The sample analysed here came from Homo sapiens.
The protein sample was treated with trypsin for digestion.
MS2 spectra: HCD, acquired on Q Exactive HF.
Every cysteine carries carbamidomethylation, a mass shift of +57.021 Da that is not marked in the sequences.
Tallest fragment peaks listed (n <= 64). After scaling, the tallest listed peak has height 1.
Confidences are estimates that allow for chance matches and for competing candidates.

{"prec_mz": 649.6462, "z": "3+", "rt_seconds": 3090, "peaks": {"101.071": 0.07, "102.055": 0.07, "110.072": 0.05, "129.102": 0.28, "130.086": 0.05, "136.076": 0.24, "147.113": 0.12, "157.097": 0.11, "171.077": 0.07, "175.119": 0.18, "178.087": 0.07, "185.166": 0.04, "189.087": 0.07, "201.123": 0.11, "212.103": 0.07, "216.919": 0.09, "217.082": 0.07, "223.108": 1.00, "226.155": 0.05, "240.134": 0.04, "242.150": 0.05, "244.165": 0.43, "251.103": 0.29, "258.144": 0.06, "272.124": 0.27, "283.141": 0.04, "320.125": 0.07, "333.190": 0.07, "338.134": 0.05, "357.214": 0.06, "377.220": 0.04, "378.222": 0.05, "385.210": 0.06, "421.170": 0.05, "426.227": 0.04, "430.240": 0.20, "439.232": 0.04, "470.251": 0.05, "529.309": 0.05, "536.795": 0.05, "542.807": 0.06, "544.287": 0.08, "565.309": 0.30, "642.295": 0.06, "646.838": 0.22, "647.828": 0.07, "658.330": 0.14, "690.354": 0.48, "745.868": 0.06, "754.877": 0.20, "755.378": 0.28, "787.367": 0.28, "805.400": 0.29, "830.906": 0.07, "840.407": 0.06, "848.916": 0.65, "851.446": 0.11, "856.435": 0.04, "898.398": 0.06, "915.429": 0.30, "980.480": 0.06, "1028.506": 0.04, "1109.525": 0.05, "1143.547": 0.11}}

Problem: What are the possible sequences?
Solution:
1. SYSTESYGASQTRPVSAR | 99%

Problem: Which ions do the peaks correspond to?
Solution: 101.071 (imm Q), 102.055 (imm E), 136.076 (imm Y), 171.077 (int(ST-18)), 175.119 (y1), 189.087 (int(ST)), 217.082 (int(ES)), 223.108 (a2), 240.134 (int(VSA-18)), 251.103 (b2), 258.144 (int(VSA)), 320.125 (b3-18), 333.190 (y3), 338.134 (b3), 421.170 (b4-18), 529.309 (y5), 536.795 (y10(2+)), 565.309 (y11(2+)), 646.838 (y12(2+)), 690.354 (y13(2+)), 745.868 (y14-18(2+)), 754.877 (y14(2+)), 755.378 (y14(2+) M+1), 805.400 (y15(2+)), 840.407 (y16-17(2+)), 848.916 (y16(2+))

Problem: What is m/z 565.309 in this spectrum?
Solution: At m/z 565.309 the ion is y11(2+), which denotes the last 11 residues (GASQTRPVSAR), charge 2+.